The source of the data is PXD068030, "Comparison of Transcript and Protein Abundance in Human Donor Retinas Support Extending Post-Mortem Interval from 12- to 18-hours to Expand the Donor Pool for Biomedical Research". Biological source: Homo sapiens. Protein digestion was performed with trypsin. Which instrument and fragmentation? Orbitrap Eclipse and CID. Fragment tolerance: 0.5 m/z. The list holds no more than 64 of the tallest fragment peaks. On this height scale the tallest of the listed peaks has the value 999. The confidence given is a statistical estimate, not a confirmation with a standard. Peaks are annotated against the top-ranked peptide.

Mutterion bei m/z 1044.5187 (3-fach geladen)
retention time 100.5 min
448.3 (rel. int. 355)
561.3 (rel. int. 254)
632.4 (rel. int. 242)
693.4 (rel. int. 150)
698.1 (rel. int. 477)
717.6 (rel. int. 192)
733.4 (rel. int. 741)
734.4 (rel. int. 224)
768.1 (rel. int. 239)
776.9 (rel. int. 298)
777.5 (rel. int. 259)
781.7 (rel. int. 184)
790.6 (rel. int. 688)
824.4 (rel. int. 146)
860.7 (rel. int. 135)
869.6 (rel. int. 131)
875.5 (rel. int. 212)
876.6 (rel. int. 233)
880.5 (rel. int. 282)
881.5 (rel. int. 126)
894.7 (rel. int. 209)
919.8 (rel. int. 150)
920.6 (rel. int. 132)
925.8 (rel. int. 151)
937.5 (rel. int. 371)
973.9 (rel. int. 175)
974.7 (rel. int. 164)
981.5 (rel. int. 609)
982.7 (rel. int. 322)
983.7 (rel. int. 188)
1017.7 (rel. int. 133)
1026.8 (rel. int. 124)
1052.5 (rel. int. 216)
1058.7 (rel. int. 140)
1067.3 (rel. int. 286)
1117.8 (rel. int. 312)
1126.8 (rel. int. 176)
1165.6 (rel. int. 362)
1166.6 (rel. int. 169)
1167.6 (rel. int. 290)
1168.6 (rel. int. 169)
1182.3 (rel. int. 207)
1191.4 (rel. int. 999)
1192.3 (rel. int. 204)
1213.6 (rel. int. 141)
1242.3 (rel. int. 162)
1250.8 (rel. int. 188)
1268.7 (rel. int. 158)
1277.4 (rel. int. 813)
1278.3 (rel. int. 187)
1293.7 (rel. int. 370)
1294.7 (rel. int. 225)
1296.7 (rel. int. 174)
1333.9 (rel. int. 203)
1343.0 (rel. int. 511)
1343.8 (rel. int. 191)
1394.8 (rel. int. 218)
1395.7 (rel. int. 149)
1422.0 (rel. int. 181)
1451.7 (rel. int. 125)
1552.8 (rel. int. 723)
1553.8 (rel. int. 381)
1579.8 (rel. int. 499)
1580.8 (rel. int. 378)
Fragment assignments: y4 at 448.3; y5 +L at 561.3; y6 +A at 632.4; y7 +T at 733.4; y8 +F at 880.5; y9 +T at 981.5; y11 +SV at 1167.6; y12 +E at 1296.7; y14 +PW at 1579.8; y14^2 at 790.6; y16^2 +GT at 869.6; b3 +[TMTpro]-EMQ at 693.4; b4 +M at 824.4; b5 +I at 937.5; b6 +D at 1052.5; b7 +L at 1165.6; b8 +Q at 1293.7; b9 +T at 1394.8; b9^2 at 698.1; b10 +G at 1451.7; b11 +T at 1552.8; b15^2 at 1026.8; b17^2 +VT at 1126.8; b19^2 +FT at 1250.8; b21^2 +AL at 1343.0; b23^2 +GT at 1422.0; b15-H2O^2 at 1017.7; b17-H2O^2 at 1117.8; b18-H2O^2 at 1191.4; b20-H2O^2 at 1277.4; b21-H2O^2 at 1333.9; y7 iso1 at 734.4; y8 iso1 at 881.5; y9 iso1 at 982.7; b7 iso1 at 1166.6; y11 iso1 at 1168.6; b8 iso1 at 1294.7; b9 iso1 at 1395.7; b11 iso1 at 1553.8; y14 iso1 at 1580.8
Plausible peptides: {"[TMTpro]-EMQMIDLQTGTPWESVTFTALGTDR": 0.99}
Modifications: a TMTpro tag on the N-terminus | Precursor mass error: +2.1 ppm | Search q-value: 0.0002 | Taxon: Homo sapiens | Neutral mass: 3130.534 Da